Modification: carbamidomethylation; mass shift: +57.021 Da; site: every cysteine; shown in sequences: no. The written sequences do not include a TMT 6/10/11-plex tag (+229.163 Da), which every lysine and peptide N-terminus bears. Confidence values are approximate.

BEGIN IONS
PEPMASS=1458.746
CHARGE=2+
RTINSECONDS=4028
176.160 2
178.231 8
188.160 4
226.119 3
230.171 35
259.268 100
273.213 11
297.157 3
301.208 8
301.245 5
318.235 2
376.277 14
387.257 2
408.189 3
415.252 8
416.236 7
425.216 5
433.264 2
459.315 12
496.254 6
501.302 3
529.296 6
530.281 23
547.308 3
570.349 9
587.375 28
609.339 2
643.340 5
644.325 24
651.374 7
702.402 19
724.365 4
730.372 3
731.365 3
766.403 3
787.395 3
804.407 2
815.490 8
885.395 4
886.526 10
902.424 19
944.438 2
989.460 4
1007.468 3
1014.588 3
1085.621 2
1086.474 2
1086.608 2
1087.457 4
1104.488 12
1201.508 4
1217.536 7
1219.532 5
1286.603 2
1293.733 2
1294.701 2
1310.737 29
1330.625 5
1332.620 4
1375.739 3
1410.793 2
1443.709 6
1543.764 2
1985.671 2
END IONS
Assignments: 376.28 y1 +K, 651.37 y3 +QM(ox), 766.40 y4 +D, 301.21 b1 +A, 415.25 b2 +N, 529.30 b3 +N, 643.34 b4 +N, 730.37 b5 +S, 787.40 b6 +G, 902.42 b7 +N(deam), 989.46 b8 +S, 1217.54 b10 +NN, 1330.63 b11 +L, 1443.71 b12 +L, 459.32 y2-CH4SO, 587.38 y3-CH4SO, 702.40 y4-CH4SO, 815.49 y5-CH4SO, 886.53 y6-CH4SO, 1014.59 y7-CH4SO, 1085.62 y8-CH4SO, 1310.74 y11-CH4SO, 885.40 b7-NH3, 1086.47 b9-NH3, 273.21 a1, 387.26 a2, 501.30 a3, 226.12 PGA internal, 297.16 PGAA internal, 425.22 PGAAQ internal, 496.25 PGAAQA internal, 230.17 cleaved tag
Putative peptide: ANNNSGN(deam)SNNLLVPGAAQAIDQM(ox)K
Probability: 95%
Calculated mass: 2915.4813 Da
Bonds covered: 14 of 23
Protein match: Small, acid-soluble spore protein A (sspA, P04831)
Location: 2-25
Species: Bacillus subtilis
Stretches of unproven order: V13-I20, Q22-M23

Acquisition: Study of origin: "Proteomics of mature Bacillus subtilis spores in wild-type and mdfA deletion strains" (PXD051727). Sample source (organism): Bacillus subtilis PY79. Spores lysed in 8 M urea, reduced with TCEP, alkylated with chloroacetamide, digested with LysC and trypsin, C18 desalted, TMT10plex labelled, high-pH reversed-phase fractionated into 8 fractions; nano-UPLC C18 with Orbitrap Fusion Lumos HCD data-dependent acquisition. Sample conditions: strain: PY79; material: mature spores; extract: high pH reversed-phase peptide fraction; fraction: 3. Cleaved with trypsin.